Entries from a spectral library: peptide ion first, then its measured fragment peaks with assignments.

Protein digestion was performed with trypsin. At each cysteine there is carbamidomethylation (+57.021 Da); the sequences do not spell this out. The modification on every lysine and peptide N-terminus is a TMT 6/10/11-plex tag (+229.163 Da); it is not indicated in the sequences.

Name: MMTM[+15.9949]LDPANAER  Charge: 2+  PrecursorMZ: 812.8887
(110.071, 0.03)
(112.087, 0.02) "imm(R-NH3)"
(116.071, 0.02)
(141.102, 0.02) "PA-CO internal"
(158.092, 0.03) "y(1)-NH3"
(160.042, 0.01)
(169.097, 0.02) "PA internal"
(175.119, 0.19) "y(1)"
(176.159, 0.01)
(178.053, 0.03)
(185.091, 0.01)
(186.086, 0.02) "AN internal"
(188.159, 0.05)
(201.087, 0.02) "AE internal"
(207.124, 0.02)
(210.025, 0.02)
(230.170, 0.34) "whole tag"
(235.119, 0.02)
(248.180, 0.15)
(283.139, 0.06) "PAN internal"
(284.123, 0.02) "DPA internal"
(326.181, 0.01)
(333.215, 0.09) "a(1)"
(354.176, 0.03) "PANA internal"
(361.210, 0.18) "b(1)"
(375.198, 0.02) "y(3)"
(376.274, 0.04)
(404.252, 0.06)
(412.217, 0.03)
(418.268, 0.02)
(463.307, 0.03)
(464.255, 0.03) "a(2)"
(466.191, 0.01)
(472.214, 0.03) "y(4)-NH3"
(483.219, 0.02) "PANAE internal"
(492.250, 0.10) "b(2)"
(500.302, 0.02)
(509.278, 0.02)
(565.305, 0.04) "a(3)"
(571.337, 0.03)
(582.301, 0.01)
(588.426, 0.01)
(593.299, 0.08) "b(3)"
(597.298, 0.02)
(612.390, 0.03)
(639.319, 0.02) "y(6)-H2O"
(640.304, 0.07) "y(6)-NH3"
(655.316, 0.02)
(657.330, 1.00) "y(6)"
(676.333, 0.06) "b(4)-CH4SO"
(699.396, 0.05)
(735.409, 0.01)
(740.331, 0.01) "b(4)"
(745.848, 0.03)
(780.887, 0.20) "parent-CH4SO++"
(789.418, 0.05) "b(5)-CH4SO"
(832.456, 0.02)
(904.445, 0.42) "b(6)-CH4SO"
(942.464, 0.06)
(953.418, 0.01)
(968.445, 0.04) "b(6)"
(1069.530, 0.01) "y(10)-CH4SO"
(1200.564, 0.02) "y(11)-CH4SO"
(1403.637, 0.04)
Posterior probability: 99%